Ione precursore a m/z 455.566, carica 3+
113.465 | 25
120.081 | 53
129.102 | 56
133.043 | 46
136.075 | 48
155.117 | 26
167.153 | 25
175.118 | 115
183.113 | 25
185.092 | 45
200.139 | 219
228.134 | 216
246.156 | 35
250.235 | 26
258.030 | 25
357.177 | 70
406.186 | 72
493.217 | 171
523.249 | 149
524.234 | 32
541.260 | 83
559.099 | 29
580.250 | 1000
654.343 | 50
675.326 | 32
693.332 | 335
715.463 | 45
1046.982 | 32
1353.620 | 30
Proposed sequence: NLETTILSSC[+57.0215]AR
Reliability: 0.99
Other possibilities: none close
Modifications: carbamidomethylation on C10
Calculated mass: 1363.6766 Da
Share of listed intensity explained: 78%
Bonds covered: 8 of 11
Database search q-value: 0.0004
Taxon: Flavobacterium johnsoniae
Order not shown by the fragments: N1-L2, T4-I6
Ion assignments:
113.465 | 25 [?]
120.081 | 53 [?]
129.102 | 56 [?]
133.043 | 46 [C(cam) immonium]
136.075 | 48 [?]
155.117 | 26 [?]
167.153 | 25 [?]
175.118 | 115 [y1]
183.113 | 25 [?]
185.092 | 45 [?]
200.139 | 219 [a2]
228.134 | 216 [b2]
246.156 | 35 [y2]
250.235 | 26 [?]
258.030 | 25 [?]
357.177 | 70 [b3]
406.186 | 72 [y3]
493.217 | 171 [y4]
523.249 | 149 [?]
524.234 | 32 [?]
541.260 | 83 [b5-H2O]
559.099 | 29 [?]
580.250 | 1000 [y5]
654.343 | 50 [b6-H2O]
675.326 | 32 [y6-H2O]
693.332 | 335 [y6]
715.463 | 45 [?]
1046.982 | 32 [?]
1353.620 | 30 [?]

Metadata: The sample was prepared from Flavobacterium johnsoniae. Experimental condition: strain: CJ1827 (streptomycin-resistant derivative of ATCC 17061); material: cell lysate; medium: Casitone Yeast Extract (CYE); extract: anti-GFP co-immunoprecipitation after DSSO cross-linking. For digestion, trypsin was used. Instrument of acquisition: Q Exactive Plus. Peaks come from MaxQuant's processed lists, in which most multiply charged fragments are given as 1+.